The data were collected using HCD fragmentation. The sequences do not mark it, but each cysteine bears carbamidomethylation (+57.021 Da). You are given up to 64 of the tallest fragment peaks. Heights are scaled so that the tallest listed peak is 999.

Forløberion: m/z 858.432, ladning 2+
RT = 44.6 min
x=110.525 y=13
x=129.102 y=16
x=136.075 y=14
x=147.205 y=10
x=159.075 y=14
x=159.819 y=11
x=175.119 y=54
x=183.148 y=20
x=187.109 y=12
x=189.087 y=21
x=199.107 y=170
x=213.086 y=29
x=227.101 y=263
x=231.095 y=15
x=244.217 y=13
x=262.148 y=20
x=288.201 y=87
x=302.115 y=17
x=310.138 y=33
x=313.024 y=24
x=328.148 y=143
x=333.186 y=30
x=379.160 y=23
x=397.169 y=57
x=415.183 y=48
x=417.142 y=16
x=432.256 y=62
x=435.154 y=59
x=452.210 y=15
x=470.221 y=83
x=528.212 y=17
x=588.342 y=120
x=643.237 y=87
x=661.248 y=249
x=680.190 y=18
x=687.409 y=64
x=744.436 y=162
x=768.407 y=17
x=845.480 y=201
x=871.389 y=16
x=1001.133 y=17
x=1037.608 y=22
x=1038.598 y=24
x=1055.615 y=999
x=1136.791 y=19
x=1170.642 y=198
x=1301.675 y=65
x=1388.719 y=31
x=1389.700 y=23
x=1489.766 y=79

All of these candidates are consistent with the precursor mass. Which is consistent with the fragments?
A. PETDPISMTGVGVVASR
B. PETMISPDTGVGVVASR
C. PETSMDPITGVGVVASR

Option C. b and y ions matched: 13 for A, 13 for B and 18 for C.

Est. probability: 99%
Fragment ions:
175.119  y1
262.148  y2
333.186  y3
432.256  y4
588.342  y6
687.409  y7
744.436  y8
845.480  y9
1055.615  y11
1170.642  y12
1301.675  y13
1388.719  y14
1489.766  y15
227.101  b2
328.148  b3
415.183  b4
661.248  b6
871.389  b8
1037.608  y11-H2O
1038.598  y11-NH3
310.138  b3-H2O
397.169  b4-H2O
528.212  b5-H2O
643.237  b6-H2O
199.107  a2
159.075  TG internal
189.087  TS internal
213.086  DP internal
231.095  ET internal
435.154  TSMD internal